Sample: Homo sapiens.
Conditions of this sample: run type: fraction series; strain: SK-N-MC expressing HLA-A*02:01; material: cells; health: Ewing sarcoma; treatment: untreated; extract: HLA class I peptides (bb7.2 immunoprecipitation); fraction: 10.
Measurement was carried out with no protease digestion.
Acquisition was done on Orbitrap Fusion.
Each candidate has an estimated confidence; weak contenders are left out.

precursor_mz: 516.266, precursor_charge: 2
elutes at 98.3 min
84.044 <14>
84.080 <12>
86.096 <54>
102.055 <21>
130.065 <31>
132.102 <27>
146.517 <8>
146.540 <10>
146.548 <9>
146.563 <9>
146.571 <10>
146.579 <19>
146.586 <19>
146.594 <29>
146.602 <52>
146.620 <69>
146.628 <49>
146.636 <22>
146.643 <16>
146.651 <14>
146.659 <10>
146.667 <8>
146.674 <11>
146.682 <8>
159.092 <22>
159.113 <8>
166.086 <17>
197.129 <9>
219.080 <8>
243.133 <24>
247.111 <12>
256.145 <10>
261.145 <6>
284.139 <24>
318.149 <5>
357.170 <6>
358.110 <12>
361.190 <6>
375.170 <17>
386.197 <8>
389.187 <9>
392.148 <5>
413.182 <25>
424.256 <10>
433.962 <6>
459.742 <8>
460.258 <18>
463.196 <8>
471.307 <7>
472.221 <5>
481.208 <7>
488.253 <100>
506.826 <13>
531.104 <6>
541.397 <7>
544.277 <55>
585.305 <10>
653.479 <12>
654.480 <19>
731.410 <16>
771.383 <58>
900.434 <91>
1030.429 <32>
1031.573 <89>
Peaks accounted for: y1 +L 132.10; y2 +E 261.15; y4 +PW 544.28; b2 +VM[+15.9949] 247.11; b3 +A 318.15; b4 +G 375.17; b5 +I 488.25; b6 +P 585.31; b7 +W 771.38; b8 +E 900.43; y2-H2O 243.13; b5-CH4SO 424.26; a5 460.26; internal-M[+15.9949]AGI 389.19; internal-PWE 413.18; immonium E-H2O 84.04; immonium L/I 86.10; immonium E 102.06; immonium W 159.09
Proposed sequence: VM[+15.9949]AGIPWEL [very high, 99%]
Molecular formula: C48H74N10O13S
Backbone bonds with an ion: 7 of 8
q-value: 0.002
Taxon: Homo sapiens
Observed mass: 1030.517 Da